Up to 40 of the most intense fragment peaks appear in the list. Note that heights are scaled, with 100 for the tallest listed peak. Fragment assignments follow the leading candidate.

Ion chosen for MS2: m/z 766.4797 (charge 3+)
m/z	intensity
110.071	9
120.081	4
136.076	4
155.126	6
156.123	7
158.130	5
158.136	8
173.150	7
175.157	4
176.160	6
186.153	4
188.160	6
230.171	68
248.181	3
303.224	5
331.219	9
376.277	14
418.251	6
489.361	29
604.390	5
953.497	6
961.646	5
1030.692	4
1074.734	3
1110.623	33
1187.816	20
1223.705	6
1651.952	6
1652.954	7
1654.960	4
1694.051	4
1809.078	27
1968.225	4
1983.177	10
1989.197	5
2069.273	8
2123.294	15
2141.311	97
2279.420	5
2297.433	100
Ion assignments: 136.076 [imm(Y)], 230.171 [whole tag], 303.224 [a_1], 331.219 [b_1], 376.277 [y_1], 418.251 [b_2], 489.361 [y_2], 604.390 [y_3], 961.646 [y_4], 1074.734 [y_5], 1110.623 [b_6], 1187.816 [y_6], 1223.705 [b_7], 1694.051 [b_9], 1809.078 [b_10], 2297.433 [p]
Interpretation: [+229.1629]-TSYGK[+229.1629]DLIK[+229.1629]DLK[+229.1629]
Match probability: 0.99
Other candidates: n/a
Theoretical neutral mass: 2296.4178 Da
Error: -0.2 ppm
Cleavages seen: 8 of 11
Protein match: Annexin A7 (ANXA7, P20073)
Protein positions: 229-240
Species: Homo sapiens
Precursor neutral mass: 2296.417 Da
Order taken from the database: Y3-D6

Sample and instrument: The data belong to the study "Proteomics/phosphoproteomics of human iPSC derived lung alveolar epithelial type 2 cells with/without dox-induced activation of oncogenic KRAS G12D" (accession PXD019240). The sample analysed here came from Homo sapiens. The digestion used trypsin. Data were collected on Q Exactive HF-X. Peaks come from MaxQuant's processed lists, in which most multiply charged fragments are given as 1+.